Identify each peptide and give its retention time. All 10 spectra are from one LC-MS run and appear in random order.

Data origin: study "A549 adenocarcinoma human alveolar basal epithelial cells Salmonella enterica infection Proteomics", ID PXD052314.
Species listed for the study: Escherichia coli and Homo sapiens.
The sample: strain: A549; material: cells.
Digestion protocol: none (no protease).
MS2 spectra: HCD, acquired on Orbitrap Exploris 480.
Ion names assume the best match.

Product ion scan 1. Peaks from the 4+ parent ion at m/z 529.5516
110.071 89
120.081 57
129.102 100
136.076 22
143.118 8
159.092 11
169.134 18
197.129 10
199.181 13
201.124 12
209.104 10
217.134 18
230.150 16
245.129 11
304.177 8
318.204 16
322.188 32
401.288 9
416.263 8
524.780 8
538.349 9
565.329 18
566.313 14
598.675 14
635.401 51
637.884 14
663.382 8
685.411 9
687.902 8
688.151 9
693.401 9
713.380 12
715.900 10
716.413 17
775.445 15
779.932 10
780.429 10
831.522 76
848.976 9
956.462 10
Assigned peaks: 110.071 [imm(H)], 120.081 [imm(F)], 169.134 [PV-CO internal], 197.129 [PV internal], 201.124 [VT internal], 209.104 [AH internal], 217.134 [PF-CO internal], 230.150 [TK internal], 245.129 [PF internal], 304.177 [b3-H2O], 318.204 [y5++], 322.188 [b3], 401.288 [y3], 416.263 [y7++], 538.349 [y4], 566.313 [b5], 598.675 [y15+++], 635.401 [y5], 637.884 [y11++], 693.401 [y12-NH3++], 713.380 [b6], 775.445 [y13++], 780.429 [b14-H2O++], 831.522 [y7], 848.976 [y14++], 956.462 [b8]
Suggested sequence: LAHPFFQDVTKPVPHLRL
Confidence: confident
Other candidates: n/a
Eluted at 62.2 min

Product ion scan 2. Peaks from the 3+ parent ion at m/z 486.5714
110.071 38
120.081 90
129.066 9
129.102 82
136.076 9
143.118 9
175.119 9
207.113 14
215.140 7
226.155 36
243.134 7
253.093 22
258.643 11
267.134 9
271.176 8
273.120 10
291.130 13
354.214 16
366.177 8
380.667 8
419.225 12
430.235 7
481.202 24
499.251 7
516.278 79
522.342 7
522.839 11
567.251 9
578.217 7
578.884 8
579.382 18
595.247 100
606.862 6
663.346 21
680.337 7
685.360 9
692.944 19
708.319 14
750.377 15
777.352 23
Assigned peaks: 110.071 [imm(H)], 120.081 [imm(F)], 226.155 [PK internal], 253.093 [b2], 258.643 [y5++], 273.120 [y3-H2O], 291.130 [y3], 354.214 [PKQ internal], 366.177 [b3], 419.225 [y4], 481.202 [b4], 499.251 [y5-NH3], 516.278 [y5], 567.251 [a5], 578.217 [b5-NH3], 595.247 [b5], 663.346 [y6], 750.377 [y7], 777.352 [b7-H2O]
Suggested sequence: HDLDNISFPKQGS
Confidence: confident
Other candidates: n/a
Eluted at 42.1 min

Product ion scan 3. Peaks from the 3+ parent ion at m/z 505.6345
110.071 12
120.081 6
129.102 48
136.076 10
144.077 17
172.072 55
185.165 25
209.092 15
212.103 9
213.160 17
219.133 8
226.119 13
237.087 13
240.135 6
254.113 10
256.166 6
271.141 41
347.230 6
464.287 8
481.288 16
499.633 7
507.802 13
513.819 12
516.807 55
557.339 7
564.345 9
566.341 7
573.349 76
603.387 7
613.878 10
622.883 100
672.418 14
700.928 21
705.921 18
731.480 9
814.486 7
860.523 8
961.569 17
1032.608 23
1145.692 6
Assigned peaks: 144.077 [a2], 172.072 [b2], 185.165 [VL-CO internal], 213.160 [VL internal], 219.133 [y2], 254.113 [b3-NH3], 256.166 [GVV internal], 271.141 [b3], 347.230 [y3], 481.288 [y8++], 499.633 [precursor-H2O+++], 507.802 [y9-H2O++], 516.807 [y9++], 564.345 [y10-H2O++], 573.349 [y10++], 603.387 [y5], 613.878 [y11-H2O++], 622.883 [y11++], 672.418 [y12++], 700.928 [y13++], 731.480 [y6], 860.523 [y7], 961.569 [y8], 1032.608 [y9], 1145.692 [y10]
Suggested sequence: NGVVLATEKKQKSI
Confidence: confident
Other candidates: n/a
Eluted at 24.3 min

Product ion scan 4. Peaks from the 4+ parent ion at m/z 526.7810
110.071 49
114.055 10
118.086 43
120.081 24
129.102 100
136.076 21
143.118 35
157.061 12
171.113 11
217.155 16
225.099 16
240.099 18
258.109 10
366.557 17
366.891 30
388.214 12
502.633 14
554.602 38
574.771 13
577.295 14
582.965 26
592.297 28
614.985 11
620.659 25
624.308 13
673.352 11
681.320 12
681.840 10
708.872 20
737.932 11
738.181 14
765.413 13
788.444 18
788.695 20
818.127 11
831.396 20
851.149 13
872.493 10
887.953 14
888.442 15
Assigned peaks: 110.071 [imm(H)], 118.086 [y1], 217.155 [y2], 225.099 [b2], 388.214 [b7++], 554.602 [b15+++], 574.771 [b10++], 592.297 [b16+++], 624.308 [b11++], 681.320 [b12++], 831.396 [b15++]
Suggested sequence: HSKTAHLDEEVNKGDILVV
Confidence: confident
Other candidates: n/a
Eluted at 45.3 min

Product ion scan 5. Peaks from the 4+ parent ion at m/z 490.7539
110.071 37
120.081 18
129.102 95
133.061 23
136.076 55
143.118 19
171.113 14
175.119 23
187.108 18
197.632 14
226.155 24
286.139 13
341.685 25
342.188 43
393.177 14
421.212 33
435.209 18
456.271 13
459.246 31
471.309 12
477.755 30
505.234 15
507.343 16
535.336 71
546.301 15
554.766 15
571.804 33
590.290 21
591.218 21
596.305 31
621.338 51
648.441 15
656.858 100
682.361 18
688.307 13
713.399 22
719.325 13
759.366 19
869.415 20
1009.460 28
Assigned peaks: 110.071 [imm(H)], 120.081 [imm(F)], 136.076 [imm(Y)], 175.119 [y1], 286.139 [DVA internal], 341.685 [b6++], 342.188 [b3], 459.246 [y3], 505.234 [y7++], 554.766 [y8++], 590.290 [y9++], 596.305 [y4], 682.361 [b6], 759.366 [y5], 1009.460 [y7]
Suggested sequence: ARNPKDVAVSYYHFHR
Confidence: confident
Other candidates: n/a
Eluted at 34.6 min

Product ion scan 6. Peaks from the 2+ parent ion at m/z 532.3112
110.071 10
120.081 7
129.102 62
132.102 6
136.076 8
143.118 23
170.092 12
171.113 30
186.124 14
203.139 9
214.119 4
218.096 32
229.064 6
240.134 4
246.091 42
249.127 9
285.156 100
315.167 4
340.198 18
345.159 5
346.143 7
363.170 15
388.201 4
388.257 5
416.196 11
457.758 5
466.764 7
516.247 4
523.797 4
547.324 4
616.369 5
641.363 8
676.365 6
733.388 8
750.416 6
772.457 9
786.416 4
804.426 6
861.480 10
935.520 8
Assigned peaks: 132.102 [y1], 136.076 [imm(Y)], 203.139 [y2], 388.257 [y4], 457.758 [b9-H2O++], 466.764 [b9++], 523.797 [precursor-NH3++], 547.324 [b5], 616.369 [y6], 676.365 [b6], 733.388 [b7], 772.457 [y8], 861.480 [b8], 935.520 [y9]
Suggested sequence: KYGVVEGKAL
Confidence: confident
Other candidates: n/a
Eluted at 31.8 min

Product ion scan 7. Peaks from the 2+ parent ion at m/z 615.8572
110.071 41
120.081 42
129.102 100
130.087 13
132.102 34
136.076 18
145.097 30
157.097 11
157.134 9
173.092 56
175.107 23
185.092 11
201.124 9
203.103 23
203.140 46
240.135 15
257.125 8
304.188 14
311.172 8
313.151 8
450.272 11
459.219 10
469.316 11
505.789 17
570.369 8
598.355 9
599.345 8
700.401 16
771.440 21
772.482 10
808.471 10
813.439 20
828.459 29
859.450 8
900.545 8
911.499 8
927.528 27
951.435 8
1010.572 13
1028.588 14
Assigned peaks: 129.102 [GV-CO internal], 132.102 [y1], 145.097 [TA-CO internal], 157.097 [GV internal], 173.092 [TA internal], 175.107 [a2], 185.092 [b2-H2O], 201.124 [VT internal], 203.103 [b2], 203.140 [y2], 257.125 [QQ internal], 304.188 [y3], 313.151 [b3-H2O], 459.219 [b4], 505.789 [b10-H2O++], 700.401 [b6], 771.440 [b7], 828.459 [b8], 900.545 [y9], 927.528 [b9], 1010.572 [b10-H2O]
Suggested sequence: TTQQKLAGVTAL
Confidence: confident
Other candidates: n/a
Eluted at 46.2 min

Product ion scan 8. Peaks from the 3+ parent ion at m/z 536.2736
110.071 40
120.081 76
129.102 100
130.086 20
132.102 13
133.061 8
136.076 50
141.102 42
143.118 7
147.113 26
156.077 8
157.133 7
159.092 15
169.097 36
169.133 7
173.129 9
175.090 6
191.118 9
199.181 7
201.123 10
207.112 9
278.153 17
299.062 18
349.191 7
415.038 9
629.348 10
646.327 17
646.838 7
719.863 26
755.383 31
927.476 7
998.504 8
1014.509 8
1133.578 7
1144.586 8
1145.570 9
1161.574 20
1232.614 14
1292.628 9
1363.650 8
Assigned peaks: 120.081 [imm(F)], 129.102 [y1-H2O], 130.086 [y1-NH3], 136.076 [imm(Y)], 141.102 [a2], 147.113 [y1], 169.097 [b2], 278.153 [y2], 349.191 [y3], 646.327 [y10++], 719.863 [y11++], 755.383 [y12++], 927.476 [y7-NH3], 1144.586 [y9]
Suggested sequence: PAFFAERLYYAMK
Confidence: confident
Other candidates: n/a
Eluted at 70.1 min

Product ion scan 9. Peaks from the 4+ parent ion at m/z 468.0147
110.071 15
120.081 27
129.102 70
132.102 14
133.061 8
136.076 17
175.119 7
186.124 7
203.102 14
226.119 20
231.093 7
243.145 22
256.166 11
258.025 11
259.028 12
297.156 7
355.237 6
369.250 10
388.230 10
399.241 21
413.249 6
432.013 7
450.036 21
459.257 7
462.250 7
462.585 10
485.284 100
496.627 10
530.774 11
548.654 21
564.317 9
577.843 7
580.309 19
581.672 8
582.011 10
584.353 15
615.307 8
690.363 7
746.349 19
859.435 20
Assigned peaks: 175.119 [y1], 203.102 [a2], 243.145 [y5++], 388.230 [y4], 413.249 [ANKV internal], 485.284 [y5], 584.353 [y6], 615.307 [b5], 746.349 [b6], 859.435 [b7]
Suggested sequence: TEIRDMLLANKVPAAAR
Confidence: confident
Other candidates: n/a
Eluted at 52.4 min

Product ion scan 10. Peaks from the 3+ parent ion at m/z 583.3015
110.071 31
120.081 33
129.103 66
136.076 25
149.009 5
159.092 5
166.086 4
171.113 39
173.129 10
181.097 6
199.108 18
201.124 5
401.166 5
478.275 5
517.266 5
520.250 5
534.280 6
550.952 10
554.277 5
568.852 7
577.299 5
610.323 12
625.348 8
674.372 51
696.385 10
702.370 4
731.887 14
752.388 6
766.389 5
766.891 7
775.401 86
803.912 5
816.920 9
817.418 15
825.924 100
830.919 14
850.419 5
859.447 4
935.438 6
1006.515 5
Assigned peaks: 120.081 [imm(F)], 136.076 [imm(Y)], 166.086 [y1], 171.113 [a2], 181.097 [b2-H2O], 199.108 [b2], 401.166 [b4], 478.275 [y4], 517.266 [y13+++], 550.952 [y14+++], 577.299 [precursor-H2O+++], 610.323 [y10++], 625.348 [y5], 674.372 [y11++], 696.385 [y6], 731.887 [y12++], 766.389 [y13-H2O++], 766.891 [y13-NH3++], 775.401 [y13++], 816.920 [y14-H2O++], 817.418 [y14-NH3++], 825.924 [y14++], 859.447 [y7], 1006.515 [y8]
Suggested sequence: PTSDKGRFYAFGRVF
Confidence: confident
Other candidates: n/a
Eluted at 57.4 min